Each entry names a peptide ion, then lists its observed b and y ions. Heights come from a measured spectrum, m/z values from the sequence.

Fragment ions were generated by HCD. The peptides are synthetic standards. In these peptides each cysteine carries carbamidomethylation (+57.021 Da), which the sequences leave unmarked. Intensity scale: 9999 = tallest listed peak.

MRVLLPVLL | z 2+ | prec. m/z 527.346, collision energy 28
132.102 -- 1003 [y1]
245.186 -- 2707 [y2]
307.196 -- 114 [b5^2]
355.723 -- 3195 [b6^2]
387.217 -- 80 [b3]
405.257 -- 773 [b7^2]
441.307 -- 729 [y4]
461.799 -- 418 [b8^2]
500.301 -- 258 [b4]
613.385 -- 2851 [b5]
710.438 -- 125 [b6]
809.507 -- 9999 [b7]
922.591 -- 2068 [b8]

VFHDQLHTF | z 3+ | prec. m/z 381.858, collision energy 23
166.086 -- 2654 [y1]
247.144 -- 510 [b2]
250.119 -- 207 [b4^2]
267.134 -- 565 [y2]
439.219 -- 331 [b7^2]
449.214 -- 1315 [y7^2]
489.743 -- 467 [b8^2]
522.749 -- 9999 [y8^2]
740.373 -- 294 [b6]
760.362 -- 985 [y6]

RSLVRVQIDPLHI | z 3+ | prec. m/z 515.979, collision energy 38
132.102 -- 128 [y1]
244.140 -- 38 [b2]
269.161 -- 2062 [y2]
306.701 -- 147 [b5^2]
356.235 -- 64 [b6^2]
357.224 -- 127 [b3]
382.245 -- 92 [y3]
420.264 -- 359 [b7^2]
456.293 -- 140 [b4]
476.806 -- 322 [b8^2]
479.298 -- 243 [y4]
534.320 -- 9999 [b9^2]
582.846 -- 1457 [b10^2]
594.325 -- 22 [y5]
639.388 -- 3098 [b11^2]
707.917 -- 140 [b12^2]
1067.632 -- 24 [b9]

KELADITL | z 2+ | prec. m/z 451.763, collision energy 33
132.102 -- 9999 [y1]
233.150 -- 6806 [y2]
258.145 -- 1068 [b2]
346.234 -- 46 [y3]
371.229 -- 1684 [b3]
386.216 -- 374 [b7^2]
442.266 -- 1670 [b4]
557.293 -- 9818 [b5]
670.377 -- 6313 [b6]
771.425 -- 1604 [b7]

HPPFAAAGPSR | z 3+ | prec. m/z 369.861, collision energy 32
175.119 -- 3410 [y1]
180.106 -- 3022 [y3^2]
208.616 -- 788 [y4^2]
235.119 -- 5156 [b2]
244.135 -- 199 [y5^2]
262.151 -- 2932 [y2]
275.642 -- 112 [b5^2]
332.172 -- 1023 [b3]
359.204 -- 4675 [y3]
416.225 -- 9999 [y4]
479.240 -- 3537 [b4]
487.262 -- 7821 [y5]
550.277 -- 5034 [b5]
558.299 -- 2165 [y6]
621.314 -- 3667 [b6]
629.337 -- 749 [y7]
692.352 -- 156 [b7]

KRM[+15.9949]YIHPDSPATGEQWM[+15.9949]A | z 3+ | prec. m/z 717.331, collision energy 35
237.090 -- 9999 [y2]
285.203 -- 485 [b2]
423.170 -- 2885 [y3]
423.226 -- 2978 [b6^2]
529.266 -- 2702 [b8^2]
572.782 -- 2109 [b9^2]
621.308 -- 622 [b10^2]
656.827 -- 4536 [b11^2]
707.351 -- 2359 [b12^2]
708.386 -- 2309 [b5]
735.862 -- 4211 [b13^2]
800.383 -- 5424 [b14^2]
845.445 -- 7123 [b6]
864.412 -- 7529 [b15^2]
1057.525 -- 1121 [b8]

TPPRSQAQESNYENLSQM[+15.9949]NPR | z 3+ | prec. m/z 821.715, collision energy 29
199.108 -- 1588 [b2]
272.172 -- 2383 [y2]
386.215 -- 2041 [y3]
498.249 -- 1149 [b9^2]
533.250 -- 2092 [y4]
541.765 -- 1909 [b10^2]
598.786 -- 1788 [b11^2]
661.309 -- 2170 [y5]
680.318 -- 2408 [b12^2]
744.839 -- 1903 [b13^2]
748.341 -- 9999 [y6]
801.861 -- 2590 [b14^2]
858.403 -- 8007 [b15^2]
861.425 -- 1881 [y7]
866.448 -- 1761 [b8]
975.468 -- 3820 [y8]
995.490 -- 1548 [b9]
1082.522 -- 953 [b10]
1104.510 -- 2566 [y9]
1133.019 -- 1056 [y19^2]
1196.565 -- 1684 [b11]